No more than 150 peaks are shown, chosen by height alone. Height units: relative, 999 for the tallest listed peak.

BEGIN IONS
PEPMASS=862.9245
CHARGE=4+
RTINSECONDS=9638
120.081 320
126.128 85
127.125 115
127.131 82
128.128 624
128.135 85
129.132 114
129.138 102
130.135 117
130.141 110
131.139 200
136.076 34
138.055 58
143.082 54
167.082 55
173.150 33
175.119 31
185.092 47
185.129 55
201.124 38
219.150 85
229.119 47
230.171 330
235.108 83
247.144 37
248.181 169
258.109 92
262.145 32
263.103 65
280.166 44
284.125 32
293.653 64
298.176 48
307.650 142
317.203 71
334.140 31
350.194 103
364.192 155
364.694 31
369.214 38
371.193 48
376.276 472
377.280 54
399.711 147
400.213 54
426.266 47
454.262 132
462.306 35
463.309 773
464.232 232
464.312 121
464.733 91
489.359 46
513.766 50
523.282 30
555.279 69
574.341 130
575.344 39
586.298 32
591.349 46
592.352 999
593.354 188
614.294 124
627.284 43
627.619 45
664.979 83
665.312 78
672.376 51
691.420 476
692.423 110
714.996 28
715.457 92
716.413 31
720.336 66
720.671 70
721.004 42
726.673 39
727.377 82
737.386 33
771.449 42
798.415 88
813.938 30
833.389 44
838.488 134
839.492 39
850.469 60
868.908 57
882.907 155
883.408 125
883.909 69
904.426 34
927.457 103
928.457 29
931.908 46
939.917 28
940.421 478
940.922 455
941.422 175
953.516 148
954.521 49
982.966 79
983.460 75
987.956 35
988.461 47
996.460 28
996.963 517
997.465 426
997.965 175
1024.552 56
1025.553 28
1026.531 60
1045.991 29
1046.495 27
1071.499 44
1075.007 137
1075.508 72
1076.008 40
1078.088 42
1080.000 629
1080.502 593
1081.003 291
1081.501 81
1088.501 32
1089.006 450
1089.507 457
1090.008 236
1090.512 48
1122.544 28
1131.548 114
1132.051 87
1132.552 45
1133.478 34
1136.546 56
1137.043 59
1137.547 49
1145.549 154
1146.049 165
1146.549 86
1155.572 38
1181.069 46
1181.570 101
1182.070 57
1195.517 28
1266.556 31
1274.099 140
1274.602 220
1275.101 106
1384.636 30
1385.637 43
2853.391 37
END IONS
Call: [+229.1629]-SHC[+57.0215]IAEVENDEM[+15.9949]PADLPSLAADFVESK[+229.1629]
Match confidence: near certain
Modified residues: a TMT 6/10/11-plex tag on the N-terminus, carbamidomethylation on C3, oxidation on M12 and a TMT 6/10/11-plex tag on K27
Elemental formula: C142[13C]8H236N34[15N]2O52S2
Error: +3.2 ppm
Share of listed intensity explained: 48%
Cleavages seen: 16 of 26
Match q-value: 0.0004
Protein match: Albumin (ALB, P02768)
Protein positions: 311-337
Identified fragments:
120.081  F immonium
126.128  tag reporter
127.125  tag reporter
127.131  tag reporter
128.128  tag reporter
128.135  tag reporter
129.132  tag reporter
129.138  tag reporter
130.135  tag reporter
130.141  tag reporter
131.139  tag reporter
143.082  internal-AA
167.082  internal-PS-H2O
185.092  internal-PS
185.129  internal-IA
201.124  internal-SL
219.150  internal-FV-CO
229.119  internal-EV
230.171  whole tag
235.108  internal-DF-CO
247.144  internal-FV
258.109  internal-AAD
263.103  internal-DF
280.166  internal-LPS-H2O
284.125  internal-PAD
298.176  internal-LPS
307.650  b3 2+
317.203  b1
334.140  internal-ADF
364.192  b4 2+
364.694  b4 2+ iso1
369.214  internal-PSLA
371.193  internal-LAAD
376.276  y1
377.280  y1 iso1
399.711  b5 2+
400.213  b5 2+ iso1
426.266  a2
454.262  b2
463.309  y2
464.232  b6 2+
464.312  y2 iso1
464.733  b6 2+ iso1
513.766  b7 2+
555.279  internal-PSLAAD
574.341  y3-H2O
575.344  y3-H2O iso1
586.298  a3
592.352  y3
593.354  y3 iso1
614.294  b3
691.420  y4
692.423  y4 iso1
727.377  b4
798.415  b5
838.488  y5
839.492  y5 iso1
927.457  b6
928.457  b6 iso1
953.516  y6
954.521  y6 iso1
1024.552  y7
1025.553  y7 iso1
1026.531  b7
1155.572  b8
1384.636  b10
1385.637  b10 iso1

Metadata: The origin of the sample is Homo sapiens. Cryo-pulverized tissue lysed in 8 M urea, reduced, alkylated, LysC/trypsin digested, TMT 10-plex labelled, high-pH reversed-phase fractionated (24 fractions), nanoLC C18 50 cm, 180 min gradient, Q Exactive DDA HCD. Protein cleavage by trypsin. MS2 spectra: HCD, acquired on Q Exactive.